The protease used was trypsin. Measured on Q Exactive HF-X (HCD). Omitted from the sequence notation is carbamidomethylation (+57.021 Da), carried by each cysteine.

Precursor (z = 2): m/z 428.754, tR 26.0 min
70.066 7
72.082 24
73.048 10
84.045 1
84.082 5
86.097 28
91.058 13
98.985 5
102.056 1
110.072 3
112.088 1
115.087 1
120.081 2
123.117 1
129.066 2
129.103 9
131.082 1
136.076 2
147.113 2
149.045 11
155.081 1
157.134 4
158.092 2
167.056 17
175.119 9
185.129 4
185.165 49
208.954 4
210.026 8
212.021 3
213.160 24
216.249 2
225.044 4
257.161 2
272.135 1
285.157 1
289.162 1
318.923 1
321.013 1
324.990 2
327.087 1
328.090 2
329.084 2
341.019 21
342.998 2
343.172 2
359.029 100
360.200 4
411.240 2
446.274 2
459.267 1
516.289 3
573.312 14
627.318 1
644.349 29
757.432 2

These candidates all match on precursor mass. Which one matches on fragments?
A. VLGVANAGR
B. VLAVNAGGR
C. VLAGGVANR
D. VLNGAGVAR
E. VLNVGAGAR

The answer is C.

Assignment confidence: almost certain
Peak identities: 72.082 is imm V; 86.097 is imm L/I; 112.088 is imm R-NH3; 129.066 is AG internal; 157.134 is LA-CO internal; 158.092 is y1-NH3; 175.119 is y1; 185.129 is LA internal; 185.165 is a2; 213.160 is b2; 272.135 is y2-NH3; 285.157 is VAN internal; 289.162 is y2; 343.172 is y3-NH3; 360.200 is y3; 459.267 is y4; 516.289 is y5; 573.312 is y6; 627.318 is y7-NH3; 644.349 is y7; 757.432 is y8